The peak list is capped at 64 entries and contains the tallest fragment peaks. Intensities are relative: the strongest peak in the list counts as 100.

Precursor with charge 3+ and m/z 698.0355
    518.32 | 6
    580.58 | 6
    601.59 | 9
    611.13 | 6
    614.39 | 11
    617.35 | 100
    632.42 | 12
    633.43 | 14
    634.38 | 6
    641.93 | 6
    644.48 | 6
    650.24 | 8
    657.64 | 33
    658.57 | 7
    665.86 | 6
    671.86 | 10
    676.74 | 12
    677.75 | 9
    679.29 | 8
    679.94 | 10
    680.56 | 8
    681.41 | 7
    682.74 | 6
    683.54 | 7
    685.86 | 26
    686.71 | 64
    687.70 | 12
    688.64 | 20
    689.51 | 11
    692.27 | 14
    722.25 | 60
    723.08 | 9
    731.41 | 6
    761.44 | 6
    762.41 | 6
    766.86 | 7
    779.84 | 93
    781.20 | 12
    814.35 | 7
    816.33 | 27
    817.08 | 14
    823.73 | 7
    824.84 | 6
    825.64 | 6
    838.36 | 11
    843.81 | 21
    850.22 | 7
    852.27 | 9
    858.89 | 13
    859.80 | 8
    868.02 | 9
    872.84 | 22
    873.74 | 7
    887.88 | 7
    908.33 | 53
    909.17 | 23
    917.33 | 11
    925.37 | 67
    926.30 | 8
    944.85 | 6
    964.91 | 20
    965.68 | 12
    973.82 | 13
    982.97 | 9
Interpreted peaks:
y(6)+: 614.39
y(12)++: 657.64
y(13)++: 722.25
y(14)++: 779.84
y(15)++: 843.81
y(16)++: 925.37
y(16)+++: 617.35
b(5)+: 650.24
parent-H2O+++: 692.27
Call: QDYKDEITREEAVALALK
Reliability: 0.99
Alternatives: none found
Molecular formula: C91H150N24O32
Error: -0.1 ppm
Share of listed intensity explained: 38%
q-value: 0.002
Protein match: Proteasome subunit alpha type (SELMODRAFT_178123, D8QW83)
Residues: 177-194

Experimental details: Biological source: Selaginella moellendorffii. Experimental condition: run type: fraction series; material: green tissue; extract: native protein extract, size exclusion chromatography; fraction: SEC fraction 12. The protease here was trypsin. The measurements were made on Orbitrap Fusion Lumos. Low-resolution MS/MS; allow 0.5 m/z on fragment masses.